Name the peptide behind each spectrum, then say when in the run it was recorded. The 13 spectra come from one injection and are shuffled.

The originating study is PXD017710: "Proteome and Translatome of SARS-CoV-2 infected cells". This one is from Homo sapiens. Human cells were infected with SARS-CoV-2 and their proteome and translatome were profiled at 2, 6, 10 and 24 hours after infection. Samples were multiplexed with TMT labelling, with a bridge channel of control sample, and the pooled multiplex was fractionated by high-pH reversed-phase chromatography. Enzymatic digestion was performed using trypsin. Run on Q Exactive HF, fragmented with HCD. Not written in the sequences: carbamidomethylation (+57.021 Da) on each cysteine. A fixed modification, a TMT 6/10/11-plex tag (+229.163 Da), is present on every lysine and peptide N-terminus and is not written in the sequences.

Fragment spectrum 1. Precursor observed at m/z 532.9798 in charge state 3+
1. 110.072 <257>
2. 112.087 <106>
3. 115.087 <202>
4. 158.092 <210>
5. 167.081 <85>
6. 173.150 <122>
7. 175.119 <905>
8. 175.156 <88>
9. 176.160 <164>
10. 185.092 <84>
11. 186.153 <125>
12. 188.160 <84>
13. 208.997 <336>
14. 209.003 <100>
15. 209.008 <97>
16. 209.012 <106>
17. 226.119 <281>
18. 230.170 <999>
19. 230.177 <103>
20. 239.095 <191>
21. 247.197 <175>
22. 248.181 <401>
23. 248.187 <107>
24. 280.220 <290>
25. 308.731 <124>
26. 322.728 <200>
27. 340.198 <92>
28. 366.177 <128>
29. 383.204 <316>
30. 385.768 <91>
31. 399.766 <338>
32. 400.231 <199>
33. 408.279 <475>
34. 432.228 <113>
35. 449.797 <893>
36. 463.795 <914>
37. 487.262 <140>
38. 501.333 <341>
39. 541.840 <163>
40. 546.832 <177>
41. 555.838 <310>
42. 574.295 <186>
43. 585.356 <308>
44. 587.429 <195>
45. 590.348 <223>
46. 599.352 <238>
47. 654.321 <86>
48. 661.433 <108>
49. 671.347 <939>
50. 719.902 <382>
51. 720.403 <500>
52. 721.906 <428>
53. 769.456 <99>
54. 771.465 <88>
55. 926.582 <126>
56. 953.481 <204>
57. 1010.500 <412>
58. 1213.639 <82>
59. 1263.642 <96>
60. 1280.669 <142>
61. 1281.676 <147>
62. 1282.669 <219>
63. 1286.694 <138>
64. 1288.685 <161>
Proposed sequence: KGPGQPSSPQR
Match confidence: confident
Other contenders: none
What each peak is:
112.087 → imm. R-NH3
158.092 → y1-NH3
175.119 → y1
230.170 → intact tag
322.728 → b2(2+)
383.204 → y3-NH3
399.766 → b4(2+)
400.231 → y3
463.795 → b5(2+)
487.262 → y4
546.832 → b7-H2O(2+)
555.838 → b7(2+)
574.295 → y5
587.429 → b1
590.348 → b8-H2O(2+)
599.352 → b8(2+)
654.321 → y6-NH3
671.347 → y6
926.582 → b5
953.481 → y9
1010.500 → y10
Eluted at 11.3 min

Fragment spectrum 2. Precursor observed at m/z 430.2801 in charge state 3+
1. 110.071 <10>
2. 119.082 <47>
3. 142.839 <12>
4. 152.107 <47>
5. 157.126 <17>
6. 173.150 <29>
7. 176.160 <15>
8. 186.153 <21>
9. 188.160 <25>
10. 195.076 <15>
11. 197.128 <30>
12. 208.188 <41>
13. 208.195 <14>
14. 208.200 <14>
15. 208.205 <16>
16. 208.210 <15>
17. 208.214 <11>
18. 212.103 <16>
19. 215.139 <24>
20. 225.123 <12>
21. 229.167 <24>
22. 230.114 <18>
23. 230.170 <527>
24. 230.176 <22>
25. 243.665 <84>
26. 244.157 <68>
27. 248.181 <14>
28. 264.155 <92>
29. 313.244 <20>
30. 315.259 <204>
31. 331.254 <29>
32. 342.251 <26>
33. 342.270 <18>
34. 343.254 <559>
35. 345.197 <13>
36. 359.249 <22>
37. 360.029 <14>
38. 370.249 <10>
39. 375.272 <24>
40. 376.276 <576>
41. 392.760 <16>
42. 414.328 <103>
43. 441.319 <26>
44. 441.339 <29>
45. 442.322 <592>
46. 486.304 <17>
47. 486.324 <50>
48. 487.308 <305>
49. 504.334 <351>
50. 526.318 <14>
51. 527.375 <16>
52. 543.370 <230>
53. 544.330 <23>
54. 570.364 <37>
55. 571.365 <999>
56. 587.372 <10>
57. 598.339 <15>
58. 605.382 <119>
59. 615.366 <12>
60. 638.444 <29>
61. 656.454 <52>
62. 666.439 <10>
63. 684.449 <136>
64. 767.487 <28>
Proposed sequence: LVELTQK
Match confidence: confident
Other contenders: none
What each peak is:
197.128 → internal LT-H2O
212.103 → internal TQ-H2O
215.139 → internal LT
230.114 → internal TQ
230.170 → intact tag
244.157 → y2-NH3(2+)
315.259 → a1
343.254 → b1
359.249 → y1-NH3
376.276 → y1
414.328 → a2
442.322 → b2
486.324 → y2-H2O
487.308 → y2-NH3
504.334 → y2
543.370 → a3
571.365 → b3
587.372 → y3-H2O
605.382 → y3
656.454 → a4
666.439 → b4-H2O
684.449 → b4
767.487 → b5-H2O
Eluted at 70.2 min

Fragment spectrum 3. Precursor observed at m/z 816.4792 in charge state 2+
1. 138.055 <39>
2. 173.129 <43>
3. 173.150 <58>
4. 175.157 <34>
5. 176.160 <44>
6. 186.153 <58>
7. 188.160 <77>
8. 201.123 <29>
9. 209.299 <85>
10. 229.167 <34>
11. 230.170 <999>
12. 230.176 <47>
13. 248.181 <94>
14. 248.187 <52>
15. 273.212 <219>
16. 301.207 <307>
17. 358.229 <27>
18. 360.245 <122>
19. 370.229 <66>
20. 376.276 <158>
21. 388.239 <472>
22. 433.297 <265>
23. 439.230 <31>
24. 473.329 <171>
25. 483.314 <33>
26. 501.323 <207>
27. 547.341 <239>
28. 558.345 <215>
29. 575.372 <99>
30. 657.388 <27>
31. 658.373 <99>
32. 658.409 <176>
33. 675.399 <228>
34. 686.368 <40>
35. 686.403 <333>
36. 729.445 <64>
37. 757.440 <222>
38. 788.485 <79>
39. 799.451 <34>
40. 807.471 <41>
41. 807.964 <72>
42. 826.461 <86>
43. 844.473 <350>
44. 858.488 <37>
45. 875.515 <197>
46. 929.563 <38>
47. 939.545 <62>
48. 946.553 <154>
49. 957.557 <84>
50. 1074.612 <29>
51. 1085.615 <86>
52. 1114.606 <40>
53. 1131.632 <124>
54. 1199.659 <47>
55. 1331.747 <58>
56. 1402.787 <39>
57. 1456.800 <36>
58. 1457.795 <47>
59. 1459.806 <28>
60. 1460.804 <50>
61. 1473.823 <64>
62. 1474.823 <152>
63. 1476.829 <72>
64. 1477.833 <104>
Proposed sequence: ASLGQASIQNGK
Match confidence: confident
Other contenders: none
What each peak is:
173.129 → internal SL-CO
201.123 → internal SL
230.170 → intact tag
273.212 → a1
301.207 → b1
360.245 → a2
370.229 → b2-H2O
376.276 → y1
388.239 → b2
433.297 → y2
473.329 → a3
483.314 → b3-H2O
501.323 → b3
547.341 → y3
558.345 → b4
657.388 → y4-H2O
658.373 → y4-NH3
658.409 → a5
675.399 → y4
686.403 → b5
729.445 → a6
757.440 → b6
788.485 → y5
807.471 → precursor-H2O(2+)
807.964 → precursor-NH3(2+)
826.461 → b7-H2O
844.473 → b7
858.488 → y6-NH3
875.515 → y6
929.563 → a8
939.545 → b8-H2O
946.553 → y7
957.557 → b8
1074.612 → y8
1085.615 → b9
1114.606 → y9-NH3
1131.632 → y9
1199.659 → b10
1331.747 → y11
Eluted at 43.1 min

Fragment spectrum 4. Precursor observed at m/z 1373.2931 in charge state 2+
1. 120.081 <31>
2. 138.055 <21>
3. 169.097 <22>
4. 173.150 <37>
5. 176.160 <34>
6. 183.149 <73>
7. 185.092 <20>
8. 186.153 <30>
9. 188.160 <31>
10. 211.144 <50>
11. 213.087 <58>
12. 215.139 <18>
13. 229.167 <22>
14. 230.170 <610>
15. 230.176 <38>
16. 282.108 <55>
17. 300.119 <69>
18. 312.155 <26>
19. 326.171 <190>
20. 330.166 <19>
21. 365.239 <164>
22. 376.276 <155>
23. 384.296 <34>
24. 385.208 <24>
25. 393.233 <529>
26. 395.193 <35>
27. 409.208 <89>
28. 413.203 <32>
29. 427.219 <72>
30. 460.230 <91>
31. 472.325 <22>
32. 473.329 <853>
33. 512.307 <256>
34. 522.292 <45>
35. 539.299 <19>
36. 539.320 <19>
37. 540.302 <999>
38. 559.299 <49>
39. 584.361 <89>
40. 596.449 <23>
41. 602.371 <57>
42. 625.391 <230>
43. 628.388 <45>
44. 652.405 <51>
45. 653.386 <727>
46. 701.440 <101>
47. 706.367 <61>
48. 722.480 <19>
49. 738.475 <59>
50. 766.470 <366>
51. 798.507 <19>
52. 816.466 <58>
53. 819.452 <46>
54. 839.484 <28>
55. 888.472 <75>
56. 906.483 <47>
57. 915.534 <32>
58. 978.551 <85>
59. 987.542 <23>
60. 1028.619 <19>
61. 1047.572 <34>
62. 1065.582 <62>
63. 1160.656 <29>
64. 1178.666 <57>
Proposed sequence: YFILPDSLPLDTLLVDVEPK
Match confidence: confident
Other contenders: none
What each peak is:
120.081 → imm. F
183.149 → internal LP-CO
185.092 → internal PD-CO
211.144 → internal LP
213.087 → internal PD
215.139 → internal TL
230.170 → intact tag
282.108 → internal PDS-H2O
300.119 → internal PDS
312.155 → internal LDT-H2O
326.171 → internal LPD
330.166 → internal LDT
365.239 → a1
376.276 → y1
393.233 → b1
413.203 → internal LPDS
427.219 → internal PLDT
473.329 → y2
512.307 → a2
522.292 → b2-H2O
540.302 → b2
584.361 → y3-H2O
602.371 → y3
625.391 → a3
653.386 → b3
701.440 → y4
738.475 → a4
766.470 → b4
816.466 → y5
915.534 → y6
978.551 → b6
1028.619 → y7
1047.572 → b7-H2O
1065.582 → b7
1160.656 → b8-H2O
1178.666 → b8
Eluted at 128.4 min

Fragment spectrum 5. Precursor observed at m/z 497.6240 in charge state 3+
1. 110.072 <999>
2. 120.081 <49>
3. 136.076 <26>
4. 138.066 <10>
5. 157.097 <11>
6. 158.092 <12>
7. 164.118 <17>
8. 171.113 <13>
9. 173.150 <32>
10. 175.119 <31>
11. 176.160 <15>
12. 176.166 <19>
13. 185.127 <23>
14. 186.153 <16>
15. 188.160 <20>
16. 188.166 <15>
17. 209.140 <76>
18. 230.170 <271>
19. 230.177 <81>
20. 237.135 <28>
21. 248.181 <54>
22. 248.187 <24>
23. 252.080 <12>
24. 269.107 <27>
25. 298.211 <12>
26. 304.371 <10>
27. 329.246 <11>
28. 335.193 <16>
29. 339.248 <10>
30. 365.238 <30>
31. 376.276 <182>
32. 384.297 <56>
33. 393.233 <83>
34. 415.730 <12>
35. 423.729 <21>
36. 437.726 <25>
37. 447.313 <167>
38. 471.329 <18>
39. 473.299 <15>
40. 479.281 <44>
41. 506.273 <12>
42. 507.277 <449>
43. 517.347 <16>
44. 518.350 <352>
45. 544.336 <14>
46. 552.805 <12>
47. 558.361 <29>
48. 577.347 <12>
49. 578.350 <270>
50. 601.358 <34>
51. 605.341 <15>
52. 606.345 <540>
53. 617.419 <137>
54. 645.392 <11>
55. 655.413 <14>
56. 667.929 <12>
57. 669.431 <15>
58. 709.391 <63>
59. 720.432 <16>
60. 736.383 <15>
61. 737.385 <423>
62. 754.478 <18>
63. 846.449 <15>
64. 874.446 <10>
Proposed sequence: YNVMHVAAK
Match confidence: confident
Other contenders: none
What each peak is:
110.072 → imm. H
136.076 → imm. Y
171.113 → internal VA
209.140 → internal HV-CO
230.170 → intact tag
237.135 → internal HV
269.107 → internal MH
365.238 → a1
376.276 → y1
393.233 → b1
437.726 → b5(2+)
447.313 → y2
479.281 → a2
507.277 → b2
518.350 → y3
578.350 → a3
606.345 → b3
617.419 → y4
709.391 → a4
737.385 → b4
754.478 → y5
846.449 → a5
874.446 → b5
Eluted at 47.1 min

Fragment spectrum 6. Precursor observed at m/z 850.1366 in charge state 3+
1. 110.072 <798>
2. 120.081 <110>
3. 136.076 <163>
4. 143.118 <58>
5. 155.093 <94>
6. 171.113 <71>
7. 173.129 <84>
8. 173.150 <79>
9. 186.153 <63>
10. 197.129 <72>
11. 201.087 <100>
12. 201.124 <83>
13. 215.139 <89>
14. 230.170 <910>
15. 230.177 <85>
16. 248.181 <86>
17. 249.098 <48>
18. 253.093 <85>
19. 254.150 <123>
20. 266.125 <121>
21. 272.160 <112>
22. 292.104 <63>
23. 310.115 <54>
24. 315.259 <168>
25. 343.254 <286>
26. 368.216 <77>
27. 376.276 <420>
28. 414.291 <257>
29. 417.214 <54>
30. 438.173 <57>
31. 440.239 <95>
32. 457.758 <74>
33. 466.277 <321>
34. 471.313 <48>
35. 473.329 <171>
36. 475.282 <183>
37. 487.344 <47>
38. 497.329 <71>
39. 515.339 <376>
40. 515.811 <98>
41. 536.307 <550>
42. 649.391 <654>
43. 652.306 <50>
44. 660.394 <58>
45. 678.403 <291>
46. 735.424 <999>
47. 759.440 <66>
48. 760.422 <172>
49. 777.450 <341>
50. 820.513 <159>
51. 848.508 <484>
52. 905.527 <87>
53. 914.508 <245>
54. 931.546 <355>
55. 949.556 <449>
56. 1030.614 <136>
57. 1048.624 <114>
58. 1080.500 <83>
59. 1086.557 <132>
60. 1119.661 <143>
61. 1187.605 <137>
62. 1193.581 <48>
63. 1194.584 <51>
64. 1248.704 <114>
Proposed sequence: LATYGITVAELTGDHQLCK
Match confidence: confident
Other contenders: none
What each peak is:
110.072 → imm. H
136.076 → imm. Y
143.118 → internal GI-CO
171.113 → internal GI
173.129 → internal TV-CO
197.129 → internal IT-H2O
201.087 → internal AE
201.124 → internal TV
215.139 → internal IT
230.170 → intact tag
253.093 → internal DH
254.150 → internal GIT-H2O
266.125 → internal HQ
272.160 → internal GIT
310.115 → internal GDH
315.259 → a1
343.254 → b1
376.276 → y1
414.291 → b2
438.173 → internal GDHQ
457.758 → y5(2+)
487.344 → a3
497.329 → b3-H2O
515.339 → b3
536.307 → y2
649.391 → y3
660.394 → b4-H2O
678.403 → b4
735.424 → b5
759.440 → y4-H2O
760.422 → y4-NH3
777.450 → y4
820.513 → a6
848.508 → b6
914.508 → y5
931.546 → b7-H2O
949.556 → b7
1030.614 → b8-H2O
1048.624 → b8
1086.557 → y7
1119.661 → b9
1187.605 → y8
1248.704 → b10
Eluted at 112.4 min

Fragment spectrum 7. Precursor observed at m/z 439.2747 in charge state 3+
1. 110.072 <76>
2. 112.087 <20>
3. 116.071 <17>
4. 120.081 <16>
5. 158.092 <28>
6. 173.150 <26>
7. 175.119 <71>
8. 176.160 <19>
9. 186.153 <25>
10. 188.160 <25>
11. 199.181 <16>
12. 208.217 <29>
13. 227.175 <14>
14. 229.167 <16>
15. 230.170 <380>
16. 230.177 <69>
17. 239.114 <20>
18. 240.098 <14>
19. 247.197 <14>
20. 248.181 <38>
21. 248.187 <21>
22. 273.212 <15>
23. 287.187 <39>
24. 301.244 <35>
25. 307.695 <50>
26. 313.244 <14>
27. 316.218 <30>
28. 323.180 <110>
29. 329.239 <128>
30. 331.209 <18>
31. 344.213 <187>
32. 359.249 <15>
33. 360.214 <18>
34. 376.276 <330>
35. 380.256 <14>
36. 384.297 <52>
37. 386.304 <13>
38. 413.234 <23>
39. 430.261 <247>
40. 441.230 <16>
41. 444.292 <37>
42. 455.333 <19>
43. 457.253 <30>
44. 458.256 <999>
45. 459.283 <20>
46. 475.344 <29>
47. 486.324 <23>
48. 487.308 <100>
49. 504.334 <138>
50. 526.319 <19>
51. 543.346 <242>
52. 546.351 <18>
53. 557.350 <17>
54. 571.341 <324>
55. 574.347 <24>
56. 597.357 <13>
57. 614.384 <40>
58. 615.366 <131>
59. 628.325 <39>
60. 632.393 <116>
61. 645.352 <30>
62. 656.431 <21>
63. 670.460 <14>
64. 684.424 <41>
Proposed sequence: NNLIQQK
Match confidence: confident
Other contenders: none
What each peak is:
199.181 → internal LI-CO
227.175 → internal LI
230.170 → intact tag
316.218 → a1
344.213 → b1
359.249 → y1-NH3
376.276 → y1
430.261 → a2
441.230 → b2-NH3
458.256 → b2
486.324 → y2-H2O
487.308 → y2-NH3
504.334 → y2
543.346 → a3
571.341 → b3
614.384 → y3-H2O
615.366 → y3-NH3
632.393 → y3
656.431 → a4
684.424 → b4
Eluted at 37.6 min

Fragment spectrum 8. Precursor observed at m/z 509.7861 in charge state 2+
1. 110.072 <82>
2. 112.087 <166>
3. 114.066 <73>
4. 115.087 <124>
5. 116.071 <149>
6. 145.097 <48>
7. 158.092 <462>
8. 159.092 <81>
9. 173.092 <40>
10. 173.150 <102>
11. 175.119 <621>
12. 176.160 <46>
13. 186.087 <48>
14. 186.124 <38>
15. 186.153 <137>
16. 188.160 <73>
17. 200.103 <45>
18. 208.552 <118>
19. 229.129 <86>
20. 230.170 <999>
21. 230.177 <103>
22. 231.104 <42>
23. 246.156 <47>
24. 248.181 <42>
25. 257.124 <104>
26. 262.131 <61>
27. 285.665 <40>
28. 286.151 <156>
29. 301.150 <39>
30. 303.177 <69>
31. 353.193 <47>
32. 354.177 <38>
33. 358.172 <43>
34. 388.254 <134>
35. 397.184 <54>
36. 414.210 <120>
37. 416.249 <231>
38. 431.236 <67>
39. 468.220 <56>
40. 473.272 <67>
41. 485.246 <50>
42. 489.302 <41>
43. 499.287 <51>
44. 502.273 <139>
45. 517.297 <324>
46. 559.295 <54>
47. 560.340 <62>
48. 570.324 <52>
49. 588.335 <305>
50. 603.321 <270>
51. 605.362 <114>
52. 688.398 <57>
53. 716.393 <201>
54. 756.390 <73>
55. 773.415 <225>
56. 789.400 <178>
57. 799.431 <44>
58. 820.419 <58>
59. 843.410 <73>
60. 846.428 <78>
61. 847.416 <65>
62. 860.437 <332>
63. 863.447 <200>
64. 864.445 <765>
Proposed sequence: WTAQGAR
Match confidence: probable
Other contenders: none
What each peak is:
112.087 → imm. R-NH3
145.097 → internal TA-CO
158.092 → y1-NH3
159.092 → imm. W
173.092 → internal TA
175.119 → y1
186.087 → internal QG
200.103 → internal AQ
229.129 → y2-NH3
230.170 → intact tag
246.156 → y2
257.124 → internal AQG
286.151 → y3-NH3
301.150 → internal TAQ
303.177 → y3
358.172 → internal TAQG
388.254 → a1
414.210 → y4-NH3
416.249 → b1
431.236 → y4
485.246 → y5-NH3
489.302 → a2
499.287 → b2-H2O
502.273 → y5
517.297 → b2
560.340 → a3
570.324 → b3-H2O
588.335 → b3
603.321 → y6
688.398 → a4
716.393 → b4
756.390 → b5-NH3
773.415 → b5
Eluted at 19.5 min

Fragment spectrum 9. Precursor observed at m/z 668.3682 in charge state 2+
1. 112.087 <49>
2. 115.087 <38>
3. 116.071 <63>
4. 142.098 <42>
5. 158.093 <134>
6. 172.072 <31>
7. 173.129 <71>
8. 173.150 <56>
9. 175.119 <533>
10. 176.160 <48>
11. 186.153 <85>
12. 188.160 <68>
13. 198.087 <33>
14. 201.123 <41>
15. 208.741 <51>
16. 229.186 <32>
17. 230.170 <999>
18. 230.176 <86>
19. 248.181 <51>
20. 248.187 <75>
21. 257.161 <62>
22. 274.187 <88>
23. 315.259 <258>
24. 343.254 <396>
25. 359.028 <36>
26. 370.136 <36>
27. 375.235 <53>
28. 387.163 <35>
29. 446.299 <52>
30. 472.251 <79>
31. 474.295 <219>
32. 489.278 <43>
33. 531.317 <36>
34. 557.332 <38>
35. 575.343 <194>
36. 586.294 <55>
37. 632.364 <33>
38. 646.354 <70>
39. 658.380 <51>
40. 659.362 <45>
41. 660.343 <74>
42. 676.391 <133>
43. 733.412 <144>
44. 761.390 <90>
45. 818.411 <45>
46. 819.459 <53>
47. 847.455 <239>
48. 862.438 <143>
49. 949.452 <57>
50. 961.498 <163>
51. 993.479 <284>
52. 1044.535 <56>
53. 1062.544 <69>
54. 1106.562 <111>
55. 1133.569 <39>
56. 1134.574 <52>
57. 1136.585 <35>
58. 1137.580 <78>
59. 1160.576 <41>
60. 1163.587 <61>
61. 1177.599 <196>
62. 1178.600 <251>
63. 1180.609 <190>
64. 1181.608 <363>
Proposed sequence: LMTTGNNTVR
Match confidence: confident
Other contenders: none
What each peak is:
112.087 → imm. R-NH3
158.093 → y1-NH3
172.072 → internal GN
173.129 → internal TV-CO
175.119 → y1
201.123 → internal TV
230.170 → intact tag
257.161 → y2-NH3
274.187 → y2
315.259 → a1
343.254 → b1
375.235 → y3
387.163 → internal TGNN
446.299 → a2
472.251 → y4-NH3
474.295 → b2
489.278 → y4
557.332 → b3-H2O
575.343 → b3
586.294 → y5-NH3
658.380 → b4-H2O
659.362 → precursor-H2O(2+)
660.343 → y6
676.391 → b4
733.412 → b5
761.390 → y7
819.459 → a6
847.455 → b6
862.438 → y8
961.498 → b7
993.479 → y9
1044.535 → b8-H2O
1062.544 → b8
Eluted at 31.9 min

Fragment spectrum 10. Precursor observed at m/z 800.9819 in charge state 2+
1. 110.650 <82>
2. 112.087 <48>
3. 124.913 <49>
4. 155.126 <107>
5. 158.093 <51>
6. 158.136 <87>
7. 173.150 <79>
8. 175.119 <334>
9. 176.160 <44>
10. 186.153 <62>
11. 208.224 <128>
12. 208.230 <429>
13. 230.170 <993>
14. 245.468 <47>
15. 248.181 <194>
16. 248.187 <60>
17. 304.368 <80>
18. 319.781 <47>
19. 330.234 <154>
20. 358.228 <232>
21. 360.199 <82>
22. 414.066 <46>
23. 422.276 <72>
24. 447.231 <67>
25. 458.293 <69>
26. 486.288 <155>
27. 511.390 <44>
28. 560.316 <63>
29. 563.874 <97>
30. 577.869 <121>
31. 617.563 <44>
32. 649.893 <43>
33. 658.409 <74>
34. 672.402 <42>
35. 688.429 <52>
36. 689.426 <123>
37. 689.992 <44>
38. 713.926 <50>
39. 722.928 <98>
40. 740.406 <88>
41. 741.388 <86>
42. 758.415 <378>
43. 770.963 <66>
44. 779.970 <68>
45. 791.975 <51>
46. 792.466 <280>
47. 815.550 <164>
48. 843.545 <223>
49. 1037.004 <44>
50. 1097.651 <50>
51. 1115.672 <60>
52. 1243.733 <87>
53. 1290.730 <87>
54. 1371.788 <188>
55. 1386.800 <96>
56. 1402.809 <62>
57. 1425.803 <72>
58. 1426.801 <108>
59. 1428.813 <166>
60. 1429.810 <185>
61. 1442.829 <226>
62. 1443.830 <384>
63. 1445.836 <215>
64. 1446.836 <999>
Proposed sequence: QQKPTLSGQR
Match confidence: confident
Other contenders: none
What each peak is:
112.087 → imm. R-NH3
158.093 → y1-NH3
175.119 → y1
230.170 → intact tag
330.234 → a1
358.228 → b1
360.199 → y3
447.231 → y4
458.293 → a2
486.288 → b2
560.316 → y5
577.869 → b6(2+)
649.893 → b8(2+)
713.926 → b9(2+)
740.406 → y7-H2O
741.388 → y7-NH3
758.415 → y7
791.975 → precursor-H2O(2+)
792.466 → precursor-NH3(2+)
815.550 → a3
843.545 → b3
1115.672 → y8
1243.733 → y9
Eluted at 17.6 min

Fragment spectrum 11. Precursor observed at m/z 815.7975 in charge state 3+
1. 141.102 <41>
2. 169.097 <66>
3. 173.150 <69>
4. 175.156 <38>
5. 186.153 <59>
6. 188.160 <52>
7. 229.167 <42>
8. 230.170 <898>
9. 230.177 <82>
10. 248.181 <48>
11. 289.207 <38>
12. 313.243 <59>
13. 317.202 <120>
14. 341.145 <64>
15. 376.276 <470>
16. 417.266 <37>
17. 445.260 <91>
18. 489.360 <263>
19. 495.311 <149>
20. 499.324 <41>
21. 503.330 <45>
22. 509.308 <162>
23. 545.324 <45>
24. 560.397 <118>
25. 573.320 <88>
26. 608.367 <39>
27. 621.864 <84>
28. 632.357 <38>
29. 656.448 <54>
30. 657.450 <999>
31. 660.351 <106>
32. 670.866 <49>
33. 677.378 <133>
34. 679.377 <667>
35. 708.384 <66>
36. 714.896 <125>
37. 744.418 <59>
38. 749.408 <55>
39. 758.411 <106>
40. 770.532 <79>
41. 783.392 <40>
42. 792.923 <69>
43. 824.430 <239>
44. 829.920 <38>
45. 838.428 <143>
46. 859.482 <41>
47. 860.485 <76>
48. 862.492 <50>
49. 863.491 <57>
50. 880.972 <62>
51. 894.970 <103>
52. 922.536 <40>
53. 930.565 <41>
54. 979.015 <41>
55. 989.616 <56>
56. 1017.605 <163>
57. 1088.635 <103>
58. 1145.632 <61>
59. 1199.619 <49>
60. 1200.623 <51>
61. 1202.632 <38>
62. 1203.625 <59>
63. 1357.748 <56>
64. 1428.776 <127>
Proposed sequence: SQQSKPQDASCLPALK
Match confidence: confident
Other contenders: none
What each peak is:
141.102 → internal PA-CO
169.097 → internal PA
230.170 → intact tag
289.207 → a1
317.202 → b1
341.145 → internal PQD
376.276 → y1
417.266 → a2
445.260 → b2
489.360 → y2
509.308 → b5(2+)
545.324 → a3
560.397 → y3
573.320 → b3
621.864 → b7(2+)
632.357 → a4
657.450 → y4
660.351 → b4
670.866 → b8-NH3(2+)
679.377 → b8(2+)
714.896 → b9(2+)
749.408 → b10-H2O(2+)
758.411 → b10(2+)
770.532 → y5
829.920 → b11-NH3(2+)
838.428 → b11(2+)
894.970 → b12(2+)
930.565 → y6
979.015 → b14(2+)
989.616 → a5
1017.605 → b5
1088.635 → y8
1357.748 → b8
1428.776 → b9
Eluted at 57.8 min

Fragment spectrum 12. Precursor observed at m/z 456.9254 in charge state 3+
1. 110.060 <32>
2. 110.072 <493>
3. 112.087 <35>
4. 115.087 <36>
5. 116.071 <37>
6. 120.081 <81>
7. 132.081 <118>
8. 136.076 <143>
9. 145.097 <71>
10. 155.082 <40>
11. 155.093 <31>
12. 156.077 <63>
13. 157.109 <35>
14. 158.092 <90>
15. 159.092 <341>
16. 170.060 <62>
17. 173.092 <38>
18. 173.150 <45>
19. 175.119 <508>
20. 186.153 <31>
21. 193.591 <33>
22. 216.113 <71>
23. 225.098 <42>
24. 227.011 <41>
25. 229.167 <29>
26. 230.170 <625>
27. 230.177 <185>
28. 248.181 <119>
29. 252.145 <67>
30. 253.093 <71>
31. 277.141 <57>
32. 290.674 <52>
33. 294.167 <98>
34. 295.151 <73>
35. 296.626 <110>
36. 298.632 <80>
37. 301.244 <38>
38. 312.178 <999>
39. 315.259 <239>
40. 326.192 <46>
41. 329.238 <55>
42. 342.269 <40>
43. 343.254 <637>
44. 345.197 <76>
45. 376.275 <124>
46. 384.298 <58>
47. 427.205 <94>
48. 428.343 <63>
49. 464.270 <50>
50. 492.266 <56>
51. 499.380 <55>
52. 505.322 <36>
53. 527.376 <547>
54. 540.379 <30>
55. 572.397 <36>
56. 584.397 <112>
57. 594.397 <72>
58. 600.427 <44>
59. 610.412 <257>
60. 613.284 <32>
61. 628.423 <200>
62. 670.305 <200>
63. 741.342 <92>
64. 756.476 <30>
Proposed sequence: ILATAGWDHR
Match confidence: confident
Other contenders: none
What each peak is:
110.072 → imm. H
112.087 → imm. R-NH3
145.097 → internal AT-CO
155.082 → internal AT-H2O
157.109 → y1-H2O
158.092 → y1-NH3
159.092 → imm. W
173.092 → internal AT
175.119 → y1
225.098 → internal DH-CO
230.170 → intact tag
253.093 → internal DH
294.167 → y2-H2O
295.151 → y2-NH3
298.632 → y4-NH3(2+)
312.178 → y2
315.259 → a1
343.254 → b1
427.205 → y3
428.343 → a2
499.380 → a3
527.376 → b3
600.427 → a4
610.412 → b4-H2O
613.284 → y4
628.423 → b4
670.305 → y5
741.342 → y6
756.476 → b6
Eluted at 57.8 min

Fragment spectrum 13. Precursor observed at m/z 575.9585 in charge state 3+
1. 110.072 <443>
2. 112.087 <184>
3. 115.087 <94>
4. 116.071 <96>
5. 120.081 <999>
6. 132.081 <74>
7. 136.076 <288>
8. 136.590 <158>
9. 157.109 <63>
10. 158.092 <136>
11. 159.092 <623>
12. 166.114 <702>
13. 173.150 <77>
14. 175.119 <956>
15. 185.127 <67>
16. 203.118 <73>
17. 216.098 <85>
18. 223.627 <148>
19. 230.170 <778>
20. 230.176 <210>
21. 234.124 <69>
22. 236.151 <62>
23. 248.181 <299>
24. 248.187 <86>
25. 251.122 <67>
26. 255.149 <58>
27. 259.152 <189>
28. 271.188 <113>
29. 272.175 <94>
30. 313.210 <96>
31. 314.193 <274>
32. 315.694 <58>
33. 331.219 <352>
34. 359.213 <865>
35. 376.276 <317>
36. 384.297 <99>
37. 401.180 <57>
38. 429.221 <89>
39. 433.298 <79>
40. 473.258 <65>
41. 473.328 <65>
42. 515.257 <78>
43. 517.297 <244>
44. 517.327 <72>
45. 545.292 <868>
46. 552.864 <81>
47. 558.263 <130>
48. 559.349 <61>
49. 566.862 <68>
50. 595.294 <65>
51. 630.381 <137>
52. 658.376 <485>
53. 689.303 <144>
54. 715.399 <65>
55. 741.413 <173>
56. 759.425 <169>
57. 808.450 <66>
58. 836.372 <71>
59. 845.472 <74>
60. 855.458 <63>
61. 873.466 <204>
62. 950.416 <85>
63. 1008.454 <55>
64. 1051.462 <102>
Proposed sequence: EWLTNFMEDRR
Match confidence: confident
Other contenders: none
What each peak is:
112.087 → imm. R-NH3
120.081 → imm. F
157.109 → y1-H2O
158.092 → y1-NH3
159.092 → imm. W
166.114 → y2(2+)
175.119 → y1
216.098 → internal TN
223.627 → y3(2+)
230.170 → intact tag
313.210 → y2-H2O
314.193 → y2-NH3
331.219 → y2
359.213 → b1
401.180 → internal EDR
429.221 → y3-NH3
517.297 → a2
545.292 → b2
558.263 → y4-NH3
630.381 → a3
658.376 → b3
689.303 → y5-NH3
741.413 → b4-H2O
759.425 → b4
836.372 → y6-NH3
845.472 → a5
855.458 → b5-H2O
873.466 → b5
950.416 → y7-NH3
1051.462 → y8-NH3
Eluted at 92.5 min